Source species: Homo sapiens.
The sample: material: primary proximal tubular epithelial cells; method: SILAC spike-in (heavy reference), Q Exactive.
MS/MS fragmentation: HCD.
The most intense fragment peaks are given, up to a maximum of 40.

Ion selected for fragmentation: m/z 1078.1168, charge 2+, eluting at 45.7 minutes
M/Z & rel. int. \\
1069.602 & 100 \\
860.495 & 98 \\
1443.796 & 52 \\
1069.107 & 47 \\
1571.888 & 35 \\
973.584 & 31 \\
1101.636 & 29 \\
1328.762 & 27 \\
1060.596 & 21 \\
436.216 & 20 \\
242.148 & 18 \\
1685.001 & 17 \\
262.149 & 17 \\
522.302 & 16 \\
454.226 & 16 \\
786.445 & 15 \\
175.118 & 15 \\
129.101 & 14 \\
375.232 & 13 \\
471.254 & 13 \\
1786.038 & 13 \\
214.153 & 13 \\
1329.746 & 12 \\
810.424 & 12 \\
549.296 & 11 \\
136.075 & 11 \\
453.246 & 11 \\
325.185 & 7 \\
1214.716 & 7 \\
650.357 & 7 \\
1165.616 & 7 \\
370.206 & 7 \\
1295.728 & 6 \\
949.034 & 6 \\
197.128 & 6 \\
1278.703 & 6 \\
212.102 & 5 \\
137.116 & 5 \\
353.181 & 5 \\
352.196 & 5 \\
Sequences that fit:
1) QLQTLKDNLQLPLQFLSR (0.99)
Mods: none | Molecular formula: C97H163N27O28 | Matched intensity: 83% | Organism: Homo sapiens
Annotation: 175.118 is y1, 214.153 is a2, 242.148 is b2, 262.149 is y2, 352.196 is b3-H2O, 353.181 is b3-NH3, 370.206 is b3, 375.232 is y3, 453.246 is b4-H2O, 454.226 is b4-NH3, 471.254 is b4, 522.302 is y4, 650.357 is y5, 786.445 is y13 2+, 810.424 is b7-NH3, 860.495 is y7, 949.034 is y16-NH3 2+, 973.584 is y8, 1069.107 is p-H2O 2+, 1069.602 is p-NH3 2+, 1101.636 is y9, 1165.616 is b10-NH3, 1214.716 is y10, 1278.703 is b11-NH3, 1295.728 is b11, 1328.762 is y11, 1443.796 is y12, 1571.888 is y13, 1786.038 is y15